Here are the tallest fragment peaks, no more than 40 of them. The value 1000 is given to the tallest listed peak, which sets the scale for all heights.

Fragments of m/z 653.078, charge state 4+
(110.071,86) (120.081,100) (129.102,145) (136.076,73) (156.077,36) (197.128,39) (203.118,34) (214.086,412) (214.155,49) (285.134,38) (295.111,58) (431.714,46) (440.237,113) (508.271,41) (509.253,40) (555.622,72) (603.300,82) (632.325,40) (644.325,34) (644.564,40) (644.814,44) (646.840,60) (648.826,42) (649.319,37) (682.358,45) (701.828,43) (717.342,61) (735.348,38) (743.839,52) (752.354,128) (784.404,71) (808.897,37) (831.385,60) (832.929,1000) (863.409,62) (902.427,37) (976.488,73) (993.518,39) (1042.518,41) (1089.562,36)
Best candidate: QLFHPEQLITGKEDAANNYARGH, probability 0.90
Modified residues: none | Elemental formula: C114H173N35O36 | Explained intensity: 39% | Neutral mass: 2608.283 Da
Peak labels: y14++ (752.354), y4 (440.237), imm F (120.081), imm H (110.071), y5 (603.300), b8-NH3 (976.488), imm Y (136.076), b7-NH3 (863.409), y6 (717.342), y7 (831.385), y14-NH3++ (743.839), a2 (214.155), b7-H2O++ (431.714), y13++ (701.828), precursor-NH3++++ (648.826), y19++ (1042.518), b4-H2O (508.271), b4-NH3 (509.253), b8 (993.518), b6-NH3 (735.348), y8 (902.427), y15++ (808.897), y1 (156.077), b9-NH3 (1089.562)

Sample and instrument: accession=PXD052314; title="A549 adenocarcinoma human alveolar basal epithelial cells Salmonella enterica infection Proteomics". The study's record names Escherichia coli and Homo sapiens. Experimental condition: strain: A549; material: cells. There was no protease digestion in this experiment. Fragmentation: HCD; instrument: Orbitrap Exploris 480.